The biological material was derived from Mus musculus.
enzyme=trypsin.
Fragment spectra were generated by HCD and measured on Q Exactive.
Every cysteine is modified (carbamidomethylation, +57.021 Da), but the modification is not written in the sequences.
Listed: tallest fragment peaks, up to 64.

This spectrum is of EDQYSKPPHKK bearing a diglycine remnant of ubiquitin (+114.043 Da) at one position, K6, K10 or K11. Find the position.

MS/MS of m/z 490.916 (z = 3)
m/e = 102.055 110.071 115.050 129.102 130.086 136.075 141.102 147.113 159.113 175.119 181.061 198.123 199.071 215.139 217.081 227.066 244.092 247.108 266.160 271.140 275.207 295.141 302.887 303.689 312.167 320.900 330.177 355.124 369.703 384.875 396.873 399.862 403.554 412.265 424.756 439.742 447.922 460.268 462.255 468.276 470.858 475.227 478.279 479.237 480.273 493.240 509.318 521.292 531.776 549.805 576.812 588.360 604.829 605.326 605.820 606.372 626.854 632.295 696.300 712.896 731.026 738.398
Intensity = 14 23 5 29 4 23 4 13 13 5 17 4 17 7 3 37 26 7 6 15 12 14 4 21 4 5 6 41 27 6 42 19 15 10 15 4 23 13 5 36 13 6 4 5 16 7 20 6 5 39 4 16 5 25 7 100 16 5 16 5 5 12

Looking at y5(2+) at 303.689, y4 at 509.318 and y5 at 606.372, the match is with K6, not with K10. y5(2+) at 303.689, y4 at 509.318 and y5 at 606.372: consistent with K6, not with K11. Site assignment: K6 (EDQYSK[+114.0429]PPHKK).

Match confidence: very strong
Assigned peaks: 147.113 is y1, 275.207 is y2, 412.265 is y3, 509.318 is y4, 606.372 is y5, 303.689 is y5(2+), 424.756 is y6(2+), 468.276 is y7(2+), 549.805 is y8(2+), 129.102 is y1-H2O, 130.086 is y1-NH3, 198.123 is y3-NH3(2+), 604.829 is y9-H2O(2+), 605.326 is y9-NH3(2+), 227.066 is b2-H2O, 355.124 is b3-H2O, 102.055 is a1, 217.081 is a2, 244.092 is int DQ, 266.160 is int HK, 312.167 is int SK[+114.0429]-H2O, 330.177 is int SK[+114.0429], 460.268 is int PPHK, 475.227 is int YSK[+114.0429]-H2O, 493.240 is int YSK[+114.0429], 110.071 is imm(H), 136.075 is imm(Y)